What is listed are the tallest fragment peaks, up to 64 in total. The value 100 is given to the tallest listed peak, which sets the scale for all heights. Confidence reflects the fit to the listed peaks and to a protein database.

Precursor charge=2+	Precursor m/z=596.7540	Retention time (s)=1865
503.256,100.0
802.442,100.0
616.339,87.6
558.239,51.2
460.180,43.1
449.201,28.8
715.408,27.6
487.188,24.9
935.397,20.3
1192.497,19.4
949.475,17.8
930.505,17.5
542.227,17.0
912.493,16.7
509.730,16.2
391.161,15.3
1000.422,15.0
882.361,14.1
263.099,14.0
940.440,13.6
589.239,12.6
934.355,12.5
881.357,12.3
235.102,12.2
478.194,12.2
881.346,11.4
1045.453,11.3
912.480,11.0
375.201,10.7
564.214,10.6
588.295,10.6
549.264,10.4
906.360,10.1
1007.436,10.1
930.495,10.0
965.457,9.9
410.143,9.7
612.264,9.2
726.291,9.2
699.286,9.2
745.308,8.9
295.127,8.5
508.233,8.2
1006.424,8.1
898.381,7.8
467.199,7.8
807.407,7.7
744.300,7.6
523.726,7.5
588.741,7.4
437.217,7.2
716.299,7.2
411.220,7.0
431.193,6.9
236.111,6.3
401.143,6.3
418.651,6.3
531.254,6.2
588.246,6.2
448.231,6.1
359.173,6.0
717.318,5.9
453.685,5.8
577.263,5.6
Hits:
1. WAADHYPGFE, 90%
Elemental formula: C57H69N13O16 | Monoisotopic mass: 1191.4985 Da | Precursor error: -4.3 ppm | Intensity explained: 12% | Bond coverage: 5 of 9 | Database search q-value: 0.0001 | Taxon: Caulobacter vibrioides | Precursor neutral mass: 1191.493 Da
Assigned peaks: y4 = 449.201 | precursor = 1192.497 | b9 = 1045.453 | y5 = 612.264 | b6-18 = 726.291 | y2 = 295.127 | y9 = 1006.424 | b8 = 898.381 | b6 = 744.300 | y4-18 = 431.193 | precursor-17^2 = 588.246

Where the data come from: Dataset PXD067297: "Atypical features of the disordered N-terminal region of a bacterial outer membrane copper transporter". Species: Caulobacter vibrioides NA1000. Recorded for this sample: strain: NA1000; medium: PYE. The sample was digested using trypsin. Spectra from timsTOF Pro.